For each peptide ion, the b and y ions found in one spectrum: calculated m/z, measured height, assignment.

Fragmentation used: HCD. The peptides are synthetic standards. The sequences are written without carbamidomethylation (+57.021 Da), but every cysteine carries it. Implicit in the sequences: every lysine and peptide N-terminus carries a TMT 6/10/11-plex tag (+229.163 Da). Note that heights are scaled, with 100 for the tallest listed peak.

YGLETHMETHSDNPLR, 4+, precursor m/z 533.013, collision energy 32
  175.119 46% (y1)
  193.132 8% (y3++)
  250.153 2% (y4++)
  288.203 7% (y2)
  351.182 2% (y6++)
  385.256 61% (y3)
  393.234 7% (b1)
  419.712 17% (y7++)
  446.207 38% (y11+++)
  450.255 33% (b2)
  465.748 45% (b6++)
  470.236 24% (y8++)
  476.897 14% (b10+++)
  499.299 77% (y4)
  505.908 9% (b11+++)
  531.268 16% (b7++)
  534.757 9% (y9++)
  544.250 39% (b12+++)
  563.339 59% (b3)
  582.265 34% (b13+++)
  595.789 56% (b8++)
  600.277 56% (y10++)
  614.326 48% (y5)
  614.616 4% (b14+++)
  646.313 41% (b9++)
  668.807 36% (y11++)
  692.382 100% (b4)
  701.358 91% (y6)
  714.843 5% (b10++)
  719.331 13% (y12++)
  783.852 3% (y13++)
  793.429 57% (b5)
  815.872 4% (b12++)
  838.417 9% (y7)
  868.905 4% (y15++)
  872.894 8% (b13++)
  930.488 5% (b6)
  939.464 9% (y8)
  1068.507 8% (y9)
  1190.571 2% (b8)
  1199.547 4% (y10)

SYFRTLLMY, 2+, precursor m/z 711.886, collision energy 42
  182.081 45% (y1)
  313.122 30% (y2)
  317.202 50% (b1)
  392.221 62% (b4++)
  442.745 32% (b5++)
  480.266 92% (b2)
  499.287 40% (b6++)
  555.829 30% (b7++)
  621.349 22% (b8++)
  627.334 100% (b3)
  796.439 22% (y6)
  884.483 10% (b5)
  943.507 35% (y7)
  997.567 22% (b6)
  1106.570 32% (y8)
  1110.651 18% (b7)

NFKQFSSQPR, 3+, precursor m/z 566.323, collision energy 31
  175.119 17% (y1)
  272.172 17% (y2)
  344.213 17% (b1)
  424.773 25% (b3++)
  488.803 42% (b4++)
  562.337 25% (b5++)
  574.294 17% (y5)
  603.843 17% (y8++)
  605.853 25% (b6++)
  649.369 33% (b7++)
  677.377 25% (y9++)
  713.398 100% (b8++)
  721.363 17% (y6)
  761.925 25% (b9++)
  849.421 17% (y7)

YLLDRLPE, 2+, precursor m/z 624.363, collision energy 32
  245.113 72% (y2)
  358.197 8% (y3)
  393.234 25% (b1)
  445.768 100% (b5++)
  502.311 49% (b6++)
  506.318 22% (b2)
  514.298 57% (y4)
  550.837 17% (b7++)
  619.402 27% (b3)
  629.325 7% (y5)
  734.429 60% (b4)
  742.409 18% (y6)
  855.493 36% (y7)
  890.530 5% (b5)
  1003.614 5% (b6)